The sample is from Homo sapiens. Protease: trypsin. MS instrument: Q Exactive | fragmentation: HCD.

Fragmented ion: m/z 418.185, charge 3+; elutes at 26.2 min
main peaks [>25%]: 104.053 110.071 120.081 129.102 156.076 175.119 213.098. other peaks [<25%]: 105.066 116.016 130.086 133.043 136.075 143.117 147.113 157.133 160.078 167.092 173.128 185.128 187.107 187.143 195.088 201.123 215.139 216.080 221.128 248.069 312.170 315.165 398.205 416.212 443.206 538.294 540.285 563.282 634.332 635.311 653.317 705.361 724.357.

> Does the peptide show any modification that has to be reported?
Reportable modification: yes; carbamidomethylation on C7.

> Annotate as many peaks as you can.
Imm-M 104.053; Imm-H 110.071; Imm-F 120.081; Imm-C(cam) 133.043; y1 156.076; y2-H2O 195.088; y2 213.098; int SC(cam) 248.069; y3 312.170; b3 315.165; b4-H2O 398.205; b4 416.212; y4 443.206; b5 563.282

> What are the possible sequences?
KGETFSC(cam)MVGH 99%

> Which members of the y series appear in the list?
y1, y2, y3 and y4.

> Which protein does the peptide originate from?
Immunoglobulin alpha-2 heavy chain (P0DOX2), residues 409 to 419 (other genes whose proteins hold it: 1).

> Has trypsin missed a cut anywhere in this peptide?
1, on the C-terminal side of K1.

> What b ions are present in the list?
b3, b4 and b5.